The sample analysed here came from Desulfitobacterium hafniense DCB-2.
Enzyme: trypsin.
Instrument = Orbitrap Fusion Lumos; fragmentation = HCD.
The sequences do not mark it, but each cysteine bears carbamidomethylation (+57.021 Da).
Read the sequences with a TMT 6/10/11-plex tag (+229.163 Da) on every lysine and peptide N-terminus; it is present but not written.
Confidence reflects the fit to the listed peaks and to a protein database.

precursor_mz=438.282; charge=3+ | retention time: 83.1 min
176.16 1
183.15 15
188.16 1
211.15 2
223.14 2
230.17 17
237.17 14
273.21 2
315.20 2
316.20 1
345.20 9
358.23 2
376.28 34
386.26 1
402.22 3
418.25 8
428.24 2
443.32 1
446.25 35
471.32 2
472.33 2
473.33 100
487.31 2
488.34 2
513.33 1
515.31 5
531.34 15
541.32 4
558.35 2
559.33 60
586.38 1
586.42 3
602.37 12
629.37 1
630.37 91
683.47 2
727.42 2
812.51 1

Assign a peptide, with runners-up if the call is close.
{"DTLAPLPK": "99%"}

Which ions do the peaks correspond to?
183.15: internal PL-CO
211.15: internal PL
230.17: tag ion
237.17: y(2)(2+)
345.20: b(1)
376.28: y(1)
418.25: a(2)
428.24: b(2)-H2O
446.25: b(2)
473.33: y(2)
531.34: a(3)
541.32: b(3)-H2O
559.33: b(3)
586.42: y(3)
602.37: a(4)
630.37: b(4)
683.47: y(4)
727.42: b(5)

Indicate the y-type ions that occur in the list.
y1, y2, y3 and y4.